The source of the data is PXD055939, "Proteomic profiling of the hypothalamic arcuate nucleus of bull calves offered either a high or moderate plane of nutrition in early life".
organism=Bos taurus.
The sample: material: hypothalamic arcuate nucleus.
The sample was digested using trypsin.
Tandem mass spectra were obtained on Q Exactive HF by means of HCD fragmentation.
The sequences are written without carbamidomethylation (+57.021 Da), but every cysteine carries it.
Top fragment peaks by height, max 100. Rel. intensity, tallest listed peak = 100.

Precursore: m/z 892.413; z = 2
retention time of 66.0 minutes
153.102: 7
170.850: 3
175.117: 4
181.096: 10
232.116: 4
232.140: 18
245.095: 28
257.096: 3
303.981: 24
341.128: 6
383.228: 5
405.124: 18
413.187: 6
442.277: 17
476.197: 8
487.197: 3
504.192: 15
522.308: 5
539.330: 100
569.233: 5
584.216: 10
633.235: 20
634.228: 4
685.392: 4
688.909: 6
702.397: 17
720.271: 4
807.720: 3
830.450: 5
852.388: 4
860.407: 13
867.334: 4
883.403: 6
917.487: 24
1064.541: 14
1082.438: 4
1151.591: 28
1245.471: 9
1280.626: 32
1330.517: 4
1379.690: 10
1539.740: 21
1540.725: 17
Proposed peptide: PM[+15.9949]CVESFSQYPPLGR - moderate, 75%; alternatively P[+15.9949]MCVESFSQYPPLGR - very low, 25%
These differ only in where the modification sits.
Source protein: Elongation factor 1-alpha 2 (EEF1A2, Q32PH8)
Protein's organism: Bos taurus
Measured neutral mass: 1782.811 Da
Annotation, taking the likeliest candidate:
ion	m/z
y1	175.117
b2-CH4SO	181.096
y2	232.140
b2	245.095
b3-CH4SO	341.128
b3	405.124
y4	442.277
a4	476.197
b4	504.192
y5-NH3	522.308
y5	539.330
b5	633.235
y6	702.397
b6	720.271
y7	830.450
precursor-CH4SO^2+	860.407
b7	867.334
precursor-H2O^2+	883.403
y8	917.487
y9	1064.541
b9	1082.438
y10	1151.591
b10	1245.471
y11	1280.626
y12	1379.690
y13	1539.740